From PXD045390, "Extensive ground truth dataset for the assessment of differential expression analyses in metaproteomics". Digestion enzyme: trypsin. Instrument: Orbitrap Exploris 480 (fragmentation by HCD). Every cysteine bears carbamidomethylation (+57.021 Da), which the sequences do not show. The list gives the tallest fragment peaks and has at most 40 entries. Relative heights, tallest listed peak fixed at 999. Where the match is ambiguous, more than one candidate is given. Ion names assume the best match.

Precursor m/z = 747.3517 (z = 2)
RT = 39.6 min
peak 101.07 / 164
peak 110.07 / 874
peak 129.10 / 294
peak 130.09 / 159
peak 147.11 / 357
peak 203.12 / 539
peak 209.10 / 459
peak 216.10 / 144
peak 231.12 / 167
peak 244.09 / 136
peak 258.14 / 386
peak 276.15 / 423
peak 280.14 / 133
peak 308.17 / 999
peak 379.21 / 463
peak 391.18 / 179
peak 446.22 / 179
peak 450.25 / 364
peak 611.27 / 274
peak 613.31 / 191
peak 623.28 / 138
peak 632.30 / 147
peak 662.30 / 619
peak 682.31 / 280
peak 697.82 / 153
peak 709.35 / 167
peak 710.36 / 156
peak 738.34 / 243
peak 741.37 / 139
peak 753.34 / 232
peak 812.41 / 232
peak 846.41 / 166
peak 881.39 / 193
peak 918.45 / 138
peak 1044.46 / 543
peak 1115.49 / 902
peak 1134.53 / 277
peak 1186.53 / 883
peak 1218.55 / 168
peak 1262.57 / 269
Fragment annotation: 147.11 y1 +K, 276.15 y2 +E, 391.18 y3 +D, 611.27 y5 +GY, 682.31 y6 +A, 753.34 y7 +A, 881.39 y8 +Q, 1044.46 y9 +Y, 1115.49 y10 +A, 1186.53 y11 +A, 662.30 y12(2+) +H, 697.82 y13(2+) +A, 308.17 b3 +VAH, 379.21 b4 +A, 450.25 b5 +A, 613.31 b6 +Y, 741.37 b7 +Q, 812.41 b8 +A, 1218.55 b12, 129.10 y1-H2O, 130.09 y1-NH3, 258.14 y2-H2O, 738.34 precursor-H2O(2+), 209.10 int(AH), 280.14 int(AHA), 101.07 Imm-Q, 110.07 Imm-H
Suggested sequence: VAHAAYQAAGYDEK
Confidence in the match: 99%
Other contenders: nothing close
Modified residues: none | Precursor mass error: -3.9 ppm | Observed mass: 1492.689 Da